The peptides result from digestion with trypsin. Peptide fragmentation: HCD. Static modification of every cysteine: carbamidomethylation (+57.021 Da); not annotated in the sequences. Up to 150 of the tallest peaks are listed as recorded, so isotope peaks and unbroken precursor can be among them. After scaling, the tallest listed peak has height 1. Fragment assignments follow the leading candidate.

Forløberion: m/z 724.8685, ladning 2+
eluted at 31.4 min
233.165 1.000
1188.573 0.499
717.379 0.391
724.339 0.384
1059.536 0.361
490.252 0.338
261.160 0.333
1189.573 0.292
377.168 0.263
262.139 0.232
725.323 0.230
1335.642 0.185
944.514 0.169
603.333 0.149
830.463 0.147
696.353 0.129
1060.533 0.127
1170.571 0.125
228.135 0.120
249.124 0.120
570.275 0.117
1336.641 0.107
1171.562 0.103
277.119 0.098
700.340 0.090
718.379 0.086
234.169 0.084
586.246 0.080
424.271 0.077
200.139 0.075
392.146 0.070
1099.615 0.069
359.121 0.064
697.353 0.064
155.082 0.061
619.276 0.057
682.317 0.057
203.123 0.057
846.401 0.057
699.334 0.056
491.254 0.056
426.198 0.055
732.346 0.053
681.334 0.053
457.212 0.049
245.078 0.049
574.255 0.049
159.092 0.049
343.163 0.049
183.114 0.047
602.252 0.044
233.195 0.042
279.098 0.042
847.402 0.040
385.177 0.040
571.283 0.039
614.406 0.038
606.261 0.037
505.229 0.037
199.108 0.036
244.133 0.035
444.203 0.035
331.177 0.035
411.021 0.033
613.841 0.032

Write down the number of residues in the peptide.
Residues: 12.

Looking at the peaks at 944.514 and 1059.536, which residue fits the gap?
Gap 115.022: aspartate (D), residue mass 115.027.

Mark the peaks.
262.139 = y2 +DK, 377.168 = y3 +D, 490.252 = y4 +I, 603.333 = y5 +I, 717.379 = y6 +N, 830.463 = y7 +I, 944.514 = y8 +N, 1059.536 = y9 +D, 1188.573 = y10 +E, 1335.642 = y11 +F, 261.160 = b2 +IF, 505.229 = b4 +ED, 619.276 = b5 +N, 732.346 = b6 +I, 846.401 = b7 +N, 244.133 = y2-H2O, 602.252 = b5-NH3, 1170.571 = b10-NH3, 233.165 = a2, 200.139 = int. NI-CO, 228.135 = int. NI, 245.078 = int. ED, 249.124 = int. FE-CO, 277.119 = int. FE, 343.163 = int. DNI, 359.121 = int. EDN, 392.146 = int. FED, 234.169 = a2 13C, 491.254 = y4 13C, 718.379 = y6 13C, 847.402 = b7 13C, 1060.533 = y9 13C, 1189.573 = y10 13C, 1336.641 = y11 13C

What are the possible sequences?
- IFEDNINIIDDK (secure, 99%)

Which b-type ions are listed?
b2, b4, b5, b6 and b7.